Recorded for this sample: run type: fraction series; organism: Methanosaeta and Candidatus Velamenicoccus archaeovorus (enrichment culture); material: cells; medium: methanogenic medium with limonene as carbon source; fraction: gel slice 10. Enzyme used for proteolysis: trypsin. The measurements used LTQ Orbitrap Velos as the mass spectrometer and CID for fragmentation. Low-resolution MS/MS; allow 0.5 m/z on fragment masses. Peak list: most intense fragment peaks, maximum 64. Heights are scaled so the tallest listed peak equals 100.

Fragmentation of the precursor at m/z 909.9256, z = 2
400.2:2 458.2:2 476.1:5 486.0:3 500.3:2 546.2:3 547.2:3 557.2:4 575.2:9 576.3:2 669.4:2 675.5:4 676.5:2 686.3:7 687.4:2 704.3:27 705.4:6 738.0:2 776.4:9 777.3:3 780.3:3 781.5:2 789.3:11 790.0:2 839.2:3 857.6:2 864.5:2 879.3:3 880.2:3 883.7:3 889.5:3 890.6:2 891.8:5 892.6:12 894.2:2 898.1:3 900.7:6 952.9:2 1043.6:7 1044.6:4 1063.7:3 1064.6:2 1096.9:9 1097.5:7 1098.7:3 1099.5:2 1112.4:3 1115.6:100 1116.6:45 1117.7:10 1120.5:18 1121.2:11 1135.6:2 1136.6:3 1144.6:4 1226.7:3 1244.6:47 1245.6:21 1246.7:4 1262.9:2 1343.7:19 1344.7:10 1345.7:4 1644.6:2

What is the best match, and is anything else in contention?
AADSMVEPELTEEEIR (prob. 99%)

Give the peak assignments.
546.2 = y4, 675.5 = y5, 776.4 = y6, 889.5 = y7, 1115.6 = y9, 1244.6 = y10, 1343.7 = y11, 738.0 = y12²⁺, 476.1 = b5, 575.2 = b6, 704.3 = b7, 1043.6 = b10, 1144.6 = b11, 1644.6 = b15, 400.2 = y3-NH3, 1097.5 = y9-H2O, 458.2 = b5-H2O, 557.2 = b6-H2O, 686.3 = b7-H2O, 547.2 = a6, 576.3 = b6+i, 687.4 = b7-H2O+i, 705.4 = b7+i, 777.3 = y6+i, 890.6 = y7+i, 1044.6 = b10+i, 1116.6 = y9+i, 1245.6 = y10+i, 1344.7 = y11+i

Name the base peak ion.
Assignment for m/z 1115.6: y9, i.e. the last 9 residues (PELTEEEIR), charge 1+.

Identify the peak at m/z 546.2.
That peak, m/z 546.2, is y4: the last 4 residues (EEIR), charge 1+.

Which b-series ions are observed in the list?
b5, b6, b7, b10, b11 and b15.

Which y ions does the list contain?
y4, y5, y6, y7, y9, y10, y11 and y12.